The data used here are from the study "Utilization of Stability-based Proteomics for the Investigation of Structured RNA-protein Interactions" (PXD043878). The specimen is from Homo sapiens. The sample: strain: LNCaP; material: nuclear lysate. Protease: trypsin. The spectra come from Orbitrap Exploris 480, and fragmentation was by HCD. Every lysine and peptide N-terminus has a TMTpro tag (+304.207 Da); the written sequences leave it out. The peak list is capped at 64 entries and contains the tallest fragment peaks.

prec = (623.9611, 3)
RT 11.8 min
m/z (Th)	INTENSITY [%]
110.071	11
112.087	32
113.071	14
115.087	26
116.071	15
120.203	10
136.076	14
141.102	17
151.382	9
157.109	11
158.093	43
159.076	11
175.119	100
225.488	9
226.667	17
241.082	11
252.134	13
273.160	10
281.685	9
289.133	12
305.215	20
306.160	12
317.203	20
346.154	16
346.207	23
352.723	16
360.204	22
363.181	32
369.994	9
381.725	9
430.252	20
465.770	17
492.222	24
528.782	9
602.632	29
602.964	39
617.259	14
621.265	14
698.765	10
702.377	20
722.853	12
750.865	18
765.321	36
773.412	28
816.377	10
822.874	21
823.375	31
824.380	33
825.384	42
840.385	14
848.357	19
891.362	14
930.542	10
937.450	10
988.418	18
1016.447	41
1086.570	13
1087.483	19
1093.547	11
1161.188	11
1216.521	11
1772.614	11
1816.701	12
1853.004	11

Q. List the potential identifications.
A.
* EREAPAM[Oxidation]GSEEGMR, probability 99%

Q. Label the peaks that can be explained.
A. 175.119 -> y1; 158.093 -> y1-NH3; 1016.447 -> y10-CH4SO; 602.964 -> prec-CH4SO+++ iso1; 765.321 -> y7; 363.181 -> y3; 112.087 -> immonium R-NH3; 602.632 -> prec-CH4SO+++; 773.412 -> b4-NH3; 492.222 -> y4; 360.204 -> b3++; 305.215 -> whole tag; 702.377 -> b3-NH3; 848.357 -> y8-CH4SO; 1087.483 -> y11-CH4SO; 346.154 -> y3-NH3; 621.265 -> y5; 306.160 -> y2; 289.133 -> y2-NH3; 157.109 -> y1-H2O; 1216.521 -> y12-CH4SO

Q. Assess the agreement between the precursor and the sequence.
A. The theoretical m/z is 623.9633, which gives an error of -3.6 ppm.

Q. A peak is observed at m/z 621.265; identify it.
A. m/z 621.265 is due to y5, that is, the last 5 residues (EEGMR), charge 1+.